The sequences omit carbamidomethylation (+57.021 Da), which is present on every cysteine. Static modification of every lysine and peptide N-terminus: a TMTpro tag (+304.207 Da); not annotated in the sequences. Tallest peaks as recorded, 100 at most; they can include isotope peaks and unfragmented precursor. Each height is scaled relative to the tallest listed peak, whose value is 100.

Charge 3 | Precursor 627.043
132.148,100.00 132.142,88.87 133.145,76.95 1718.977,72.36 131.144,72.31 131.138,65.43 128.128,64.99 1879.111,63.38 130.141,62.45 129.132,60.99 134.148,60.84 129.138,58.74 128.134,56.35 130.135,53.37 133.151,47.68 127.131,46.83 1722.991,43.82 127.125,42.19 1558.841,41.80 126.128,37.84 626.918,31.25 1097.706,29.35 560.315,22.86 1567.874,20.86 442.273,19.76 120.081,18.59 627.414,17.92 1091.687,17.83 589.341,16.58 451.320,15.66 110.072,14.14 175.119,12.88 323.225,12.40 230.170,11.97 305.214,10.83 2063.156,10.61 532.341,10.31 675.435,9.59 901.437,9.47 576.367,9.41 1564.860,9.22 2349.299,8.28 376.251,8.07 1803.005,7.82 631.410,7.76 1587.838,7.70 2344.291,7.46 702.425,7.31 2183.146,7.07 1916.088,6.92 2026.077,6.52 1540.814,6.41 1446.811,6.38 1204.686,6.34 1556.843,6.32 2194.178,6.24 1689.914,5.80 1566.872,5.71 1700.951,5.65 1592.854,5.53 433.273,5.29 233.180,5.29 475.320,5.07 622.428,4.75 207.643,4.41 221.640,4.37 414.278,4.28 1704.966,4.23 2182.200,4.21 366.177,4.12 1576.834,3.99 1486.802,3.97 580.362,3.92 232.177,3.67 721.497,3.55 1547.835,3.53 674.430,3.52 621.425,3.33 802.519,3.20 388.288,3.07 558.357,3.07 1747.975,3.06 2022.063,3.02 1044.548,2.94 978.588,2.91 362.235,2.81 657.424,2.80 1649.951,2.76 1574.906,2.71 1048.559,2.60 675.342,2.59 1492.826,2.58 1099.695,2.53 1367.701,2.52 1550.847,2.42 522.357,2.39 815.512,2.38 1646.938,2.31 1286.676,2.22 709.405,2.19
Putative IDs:
* AVTVPERIEEK (90%)
PTMs: only the fixed ones
Chemical formula: C71[13C]14H145N17[15N]4O25
Species: Python bivittatus
Precursor neutral mass: 1878.107 Da
Assigned peaks: reporter ion at 126.128 | reporter ion at 127.125 | reporter ion at 127.131 | reporter ion at 128.128 | reporter ion at 128.134 | reporter ion at 129.132 | reporter ion at 129.138 | reporter ion at 130.135 | reporter ion at 130.141 | reporter ion at 131.138 | reporter ion at 131.144 | reporter ion at 132.142 | reporter ion at 132.148 | reporter ion at 133.145 | reporter ion at 133.151 | reporter ion at 134.148 | cleaved tag at 305.214 | b1 at 376.251 | y1 at 451.320 | b2 at 475.320 | b3-18 at 558.357 | b3 at 576.367 | y2 at 580.362 | b4-18 at 657.424 | b4 at 675.435 | y3 at 709.405 | y5 at 978.588 | y7 at 1204.686 | p at 1879.111

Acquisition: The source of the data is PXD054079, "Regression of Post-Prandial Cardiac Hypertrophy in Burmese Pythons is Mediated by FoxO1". The sample originates from Python bivittatus. Sample details: material: heart ventricle tissue; mixed: pooled feeding timepoints (TMT multiplex). Digestion was done with trypsin. Instrument = Q Exactive HF-X. Where isotope peaks gave a fragment's charge, it was converted to its singly charged m/z.